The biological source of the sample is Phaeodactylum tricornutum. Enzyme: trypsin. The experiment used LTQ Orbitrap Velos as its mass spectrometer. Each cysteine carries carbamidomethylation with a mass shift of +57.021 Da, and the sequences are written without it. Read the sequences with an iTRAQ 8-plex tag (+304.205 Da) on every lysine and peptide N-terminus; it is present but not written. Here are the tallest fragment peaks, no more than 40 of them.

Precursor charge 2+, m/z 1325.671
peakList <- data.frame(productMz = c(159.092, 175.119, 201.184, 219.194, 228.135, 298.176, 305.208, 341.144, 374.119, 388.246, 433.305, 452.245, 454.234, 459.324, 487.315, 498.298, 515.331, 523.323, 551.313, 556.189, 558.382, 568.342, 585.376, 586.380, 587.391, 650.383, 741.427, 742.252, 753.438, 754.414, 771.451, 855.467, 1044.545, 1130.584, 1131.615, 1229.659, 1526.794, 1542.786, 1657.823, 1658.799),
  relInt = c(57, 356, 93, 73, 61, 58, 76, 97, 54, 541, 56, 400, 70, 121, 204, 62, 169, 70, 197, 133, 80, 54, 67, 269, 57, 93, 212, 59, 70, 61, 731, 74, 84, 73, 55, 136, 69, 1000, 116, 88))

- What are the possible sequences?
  {"M[Oxidation]VVIDDDPSEVQFNPENLIR": 0.99}

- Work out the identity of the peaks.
  y1 = 175.12, y4 = 515.33, y6 = 741.43, y7 = 855.47, y9 = 1130.58, y10 = 1229.66, y13 = 1542.79, y14 = 1657.82, b1 = 452.25, b2 = 551.31, b3 = 650.38, y4-NH3 = 498.30, b2-CH4SO = 487.32, b7-CH4SO = 1044.55, a2 = 523.32, int(VQ) = 228.14, int(NPE) = 341.14

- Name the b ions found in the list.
  b1, b2 and b3.

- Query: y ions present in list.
  y1, y4, y6, y7, y9, y10, y13 and y14.

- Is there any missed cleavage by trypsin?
  Missed cleavages: none.

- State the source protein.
  Mitochondrial import inner membrane translocase subunit TIM50 (PTTT1_LOCUS1416, A0A8J9X0N9), residues 108 to 127.